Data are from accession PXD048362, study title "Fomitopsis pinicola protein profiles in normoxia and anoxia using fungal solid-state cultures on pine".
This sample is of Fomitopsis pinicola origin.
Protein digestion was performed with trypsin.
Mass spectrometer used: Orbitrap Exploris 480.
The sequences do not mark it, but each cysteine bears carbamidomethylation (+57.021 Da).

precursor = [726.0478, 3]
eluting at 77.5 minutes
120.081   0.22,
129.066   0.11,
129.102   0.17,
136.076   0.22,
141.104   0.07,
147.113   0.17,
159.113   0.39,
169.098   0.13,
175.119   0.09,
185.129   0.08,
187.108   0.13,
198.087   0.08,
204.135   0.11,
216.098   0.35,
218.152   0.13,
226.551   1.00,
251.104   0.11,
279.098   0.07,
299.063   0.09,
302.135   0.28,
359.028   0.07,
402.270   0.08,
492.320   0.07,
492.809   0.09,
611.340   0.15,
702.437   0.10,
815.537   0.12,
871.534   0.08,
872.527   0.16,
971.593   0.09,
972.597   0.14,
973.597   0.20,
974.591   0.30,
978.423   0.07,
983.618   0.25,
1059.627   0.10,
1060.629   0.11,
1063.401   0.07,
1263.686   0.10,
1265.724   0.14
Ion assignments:
y1: 147.113
y6: 702.437
y7: 815.537
y9: 983.618
y9^2+: 492.320
b2: 216.098
y1-H2O: 129.102
b2-H2O: 198.087
b9-NH3: 1063.401
internal PALTEV: 611.340
imm Y: 136.076
Shortlist:
1. TNYDYTHGQLPALTEVIIK	probable, 90%
Theoretical neutral mass: 2175.1212 Da
Precursor mass error: +0.2 ppm
Matched intensity: 27%
Backbone bonds with an ion: 5 of 18
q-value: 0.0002
Order taken from the database: T1-N2, Y3-L10, P11-A12, T14-I18